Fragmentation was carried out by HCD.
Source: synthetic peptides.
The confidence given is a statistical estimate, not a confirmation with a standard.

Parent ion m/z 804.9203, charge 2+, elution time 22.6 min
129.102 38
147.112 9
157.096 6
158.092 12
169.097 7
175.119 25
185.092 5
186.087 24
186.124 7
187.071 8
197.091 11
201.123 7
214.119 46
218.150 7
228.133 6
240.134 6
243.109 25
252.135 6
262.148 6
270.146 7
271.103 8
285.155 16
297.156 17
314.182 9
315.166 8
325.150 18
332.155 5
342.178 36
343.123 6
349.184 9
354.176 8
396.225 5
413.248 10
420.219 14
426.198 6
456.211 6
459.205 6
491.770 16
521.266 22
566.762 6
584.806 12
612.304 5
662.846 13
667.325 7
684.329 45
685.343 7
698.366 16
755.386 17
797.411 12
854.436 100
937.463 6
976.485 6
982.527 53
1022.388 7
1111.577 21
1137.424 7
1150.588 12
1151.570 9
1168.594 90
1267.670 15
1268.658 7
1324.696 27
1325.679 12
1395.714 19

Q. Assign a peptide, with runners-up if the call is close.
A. VNAGVGEKGIYTASSR, probability 99%

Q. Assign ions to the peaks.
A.
* 175.12 = y1
* 262.15 = y2
* 349.18 = y3
* 420.22 = y4
* 521.27 = y5
* 684.33 = y6
* 797.41 = y7
* 854.44 = y8
* 982.53 = y9
* 491.77 = y9^2
* 1111.58 = y10
* 1168.59 = y11
* 584.81 = y11^2
* 1267.67 = y12
* 1324.70 = y13
* 662.85 = y13^2
* 1395.71 = y14
* 698.37 = y14^2
* 755.39 = y15^2
* 214.12 = b2
* 285.16 = b3
* 342.18 = b4
* 158.09 = y1-NH3
* 332.16 = y3-NH3
* 1150.59 = y11-H2O
* 1151.57 = y11-NH3
* 197.09 = b2-NH3
* 325.15 = b4-NH3
* 186.12 = a2
* 314.18 = a4
* 129.10 = int(GV-CO)
* 157.10 = int(GV)
* 186.09 = int(NA)
* 187.07 = int(GE)
* 228.13 = int(AGV)
* 243.11 = int(NAG)
* 297.16 = int(GEK-H2O)
* 315.17 = int(GEK)

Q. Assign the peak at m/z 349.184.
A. m/z 349.184 corresponds to y3, i.e. the last 3 residues (SSR), charge 1+.

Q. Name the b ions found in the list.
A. b2, b3 and b4.

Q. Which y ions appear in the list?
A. y1, y2, y3, y4, y5, y6, y7, y8, y9, y10, y11, y12, y13, y14 and y15.

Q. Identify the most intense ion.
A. m/z 854.436 is due to y8, that is, the last 8 residues (GIYTASSR), charge 1+.